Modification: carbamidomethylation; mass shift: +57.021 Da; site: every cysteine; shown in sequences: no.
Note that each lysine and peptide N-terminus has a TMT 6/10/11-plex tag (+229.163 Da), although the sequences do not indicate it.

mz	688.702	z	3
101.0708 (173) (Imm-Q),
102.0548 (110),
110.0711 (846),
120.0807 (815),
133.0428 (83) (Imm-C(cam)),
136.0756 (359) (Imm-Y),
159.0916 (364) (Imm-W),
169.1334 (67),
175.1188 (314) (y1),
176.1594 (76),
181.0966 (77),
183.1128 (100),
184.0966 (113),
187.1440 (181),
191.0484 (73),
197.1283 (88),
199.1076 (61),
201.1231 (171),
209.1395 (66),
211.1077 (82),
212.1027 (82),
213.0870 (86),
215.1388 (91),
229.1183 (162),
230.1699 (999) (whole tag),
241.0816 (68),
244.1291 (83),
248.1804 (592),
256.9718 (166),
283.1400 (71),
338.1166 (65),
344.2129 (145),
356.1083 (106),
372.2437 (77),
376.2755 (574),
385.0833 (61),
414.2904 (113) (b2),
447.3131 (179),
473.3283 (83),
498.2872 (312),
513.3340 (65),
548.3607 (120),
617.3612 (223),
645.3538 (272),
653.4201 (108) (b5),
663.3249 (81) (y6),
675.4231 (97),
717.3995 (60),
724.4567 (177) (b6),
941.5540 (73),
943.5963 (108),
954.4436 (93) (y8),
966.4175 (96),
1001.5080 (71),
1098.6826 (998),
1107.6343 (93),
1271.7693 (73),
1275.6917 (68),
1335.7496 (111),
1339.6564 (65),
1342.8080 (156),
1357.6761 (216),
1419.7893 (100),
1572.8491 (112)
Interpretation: ALPAAAWSLYQAGCSLR
Chance of being right: 90%
PTMs: only the fixed ones; Formula: C90[13C]4H147N24[15N]O25S; Explained intensity: 24%; Backbone bonds with an ion: 6 of 16; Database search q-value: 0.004; Order taken from the database: A1-L2, P3-A5, W7-L9, Y10-Q11, A12-L16

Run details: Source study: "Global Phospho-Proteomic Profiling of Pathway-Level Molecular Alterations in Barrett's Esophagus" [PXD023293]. Derived from Homo sapiens. Sample conditions: material: esophageal biopsy; multiplexed: Barrett's esophagus, paired adjacent normal and non-Barrett's control biopsies. The peptides result from digestion with trypsin. The measurements were made on Q Exactive HF-X. Peaks come from MaxQuant's processed lists, in which most multiply charged fragments are given as 1+.